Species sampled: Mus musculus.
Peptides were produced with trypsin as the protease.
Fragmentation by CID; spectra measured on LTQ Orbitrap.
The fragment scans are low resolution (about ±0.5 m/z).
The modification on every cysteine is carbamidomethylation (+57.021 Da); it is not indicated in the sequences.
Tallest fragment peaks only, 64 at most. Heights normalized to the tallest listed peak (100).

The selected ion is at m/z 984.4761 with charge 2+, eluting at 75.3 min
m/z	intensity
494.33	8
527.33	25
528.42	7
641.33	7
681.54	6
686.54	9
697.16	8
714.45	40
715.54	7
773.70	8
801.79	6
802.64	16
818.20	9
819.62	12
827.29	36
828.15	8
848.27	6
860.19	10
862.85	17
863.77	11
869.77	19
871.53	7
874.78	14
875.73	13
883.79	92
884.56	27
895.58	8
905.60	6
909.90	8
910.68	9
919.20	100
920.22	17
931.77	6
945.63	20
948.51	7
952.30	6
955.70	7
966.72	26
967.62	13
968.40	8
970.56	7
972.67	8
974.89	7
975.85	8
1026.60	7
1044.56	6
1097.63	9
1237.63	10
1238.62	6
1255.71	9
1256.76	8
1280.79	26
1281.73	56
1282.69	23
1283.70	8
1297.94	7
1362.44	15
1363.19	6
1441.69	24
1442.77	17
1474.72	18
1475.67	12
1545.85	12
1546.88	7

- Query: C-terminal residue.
  Leucine or isoleucine (L/I).

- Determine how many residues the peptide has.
  Number of residues: 19.

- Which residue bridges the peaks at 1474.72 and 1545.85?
  The spacing comes out at 71.13. That corresponds to alanine (A), residue mass 71.04.

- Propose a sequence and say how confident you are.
  RGEAIPEAAAMDYVAGYAL, high

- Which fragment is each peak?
  y5 494.33; b5 527.33; b5 isotope 528.42; y8 871.53; b17++ 883.79; b9 895.58; b18++ 919.20; b10-H2O 948.51; b11 1097.63; y14 1441.69; y14 isotope 1442.77; b14 1474.72; b14 isotope 1475.67; b15 1545.85; b15 isotope 1546.88

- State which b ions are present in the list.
  b5, b9, b11, b14, b15, b17 and b18.

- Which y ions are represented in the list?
  y5, y8 and y14.

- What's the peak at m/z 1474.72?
  Assignment for m/z 1474.72: b14, i.e. the first 14 residues (RGEAIPEAAAMDYV), charge 1+.